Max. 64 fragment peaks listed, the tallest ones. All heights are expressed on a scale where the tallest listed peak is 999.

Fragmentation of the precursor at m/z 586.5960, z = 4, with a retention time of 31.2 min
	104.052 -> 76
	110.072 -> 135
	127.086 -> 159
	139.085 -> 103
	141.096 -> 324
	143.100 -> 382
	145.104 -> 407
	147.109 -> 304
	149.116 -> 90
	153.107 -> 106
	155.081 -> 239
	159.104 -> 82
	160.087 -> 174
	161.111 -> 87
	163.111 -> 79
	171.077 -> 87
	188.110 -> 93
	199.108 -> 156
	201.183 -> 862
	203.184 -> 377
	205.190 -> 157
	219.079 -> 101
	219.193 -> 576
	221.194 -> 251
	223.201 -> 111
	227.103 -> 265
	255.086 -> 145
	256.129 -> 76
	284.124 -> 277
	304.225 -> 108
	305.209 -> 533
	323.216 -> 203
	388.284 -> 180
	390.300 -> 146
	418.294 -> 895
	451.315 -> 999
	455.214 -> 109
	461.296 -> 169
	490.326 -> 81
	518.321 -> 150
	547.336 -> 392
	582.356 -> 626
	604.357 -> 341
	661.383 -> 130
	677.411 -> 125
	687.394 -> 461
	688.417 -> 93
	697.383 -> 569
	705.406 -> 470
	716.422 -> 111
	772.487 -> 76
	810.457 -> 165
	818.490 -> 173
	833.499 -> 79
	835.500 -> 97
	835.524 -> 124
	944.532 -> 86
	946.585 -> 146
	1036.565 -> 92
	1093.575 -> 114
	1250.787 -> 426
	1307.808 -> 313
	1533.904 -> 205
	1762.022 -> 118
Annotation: imm(M) (104.052); internal GP-CO (127.086); internal GP (155.081); internal PE-CO (199.108); internal PE (227.103); internal GPE (284.124); whole tag (305.209); a1 (390.300); b1 (418.294); y1 (451.315); internal PEID (455.214); internal K(itraq8)G (490.326); b2 (547.336); y2 (582.356); b3 (604.357); a4 (677.411); b4-H2O (687.394); y3 (697.383); b4 (705.406); internal K(itraq8)GPE (716.422); b5 (818.490); y6 (1036.565); y7 (1093.575); b6 (1250.787); b7 (1307.808); b9 (1533.904); b11 (1762.022)
Proposed sequence: (itraq8)-IEGTLK(itraq8)GPEIDMK(itraq8)
Posterior probability: 0.99
Precursor mass error: -4.2 ppm
Explained intensity: 55%
Backbone bonds with an ion: 11 of 12
Taxon: Mus musculus
Precursor neutral mass: 2342.355 Da
Order taken from the database: P8-E9

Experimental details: In terms of species, the sample is from Mus musculus. The sample: material: cultured fibroblast cells; time: 24 h treatment; medium: DMEM with 10% fetal bovine serum; mixed in run: normal NIH-3T3 and Ras-transformed NIH-3T3 cells treated with vehicle (DMSO), geldanamycin, PU-H71 or pochoxime A. Proteolysis: trypsin. The instrument was TripleTOF 5600.